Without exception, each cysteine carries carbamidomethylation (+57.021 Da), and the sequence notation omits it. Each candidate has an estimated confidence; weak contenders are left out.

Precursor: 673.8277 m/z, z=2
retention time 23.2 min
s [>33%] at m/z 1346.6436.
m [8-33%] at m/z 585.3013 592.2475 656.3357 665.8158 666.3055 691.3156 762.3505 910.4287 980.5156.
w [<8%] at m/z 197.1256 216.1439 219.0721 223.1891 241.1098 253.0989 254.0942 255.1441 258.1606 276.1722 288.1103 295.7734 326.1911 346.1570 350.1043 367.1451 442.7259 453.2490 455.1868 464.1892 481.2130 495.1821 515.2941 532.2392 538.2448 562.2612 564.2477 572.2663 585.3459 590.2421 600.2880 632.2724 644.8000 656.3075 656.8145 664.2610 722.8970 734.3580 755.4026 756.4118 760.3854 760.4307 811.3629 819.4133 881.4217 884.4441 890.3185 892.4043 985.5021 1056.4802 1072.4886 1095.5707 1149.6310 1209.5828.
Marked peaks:
585.30,y4
656.34,y5 +A
755.40,y6 +V
980.52,y8 +PQ
1209.58,y10 +DN
464.19,b4
592.25,b5 +Q
691.32,b6 +V
346.16,b6++
762.35,b7 +A
1072.49,b9 +FY
350.10,b3-NH3
288.11,b5-NH3++
892.40,b8-NH3
564.25,a5
734.36,a7
1346.64,parent
455.19,int(DNPQ)
Assignment: HDNPQVAFYQK
Reliability: 0.99
PTMs: none
Precursor mass error: -0.5 ppm
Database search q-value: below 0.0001
Precursor neutral mass: 1345.641 Da
Stretches of unproven order: D2-N3, F8-Y9, Q10-K11

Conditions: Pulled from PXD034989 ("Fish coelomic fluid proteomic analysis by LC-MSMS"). The protein sample was treated with trypsin for digestion. Instrument for these spectra: timsTOF Pro.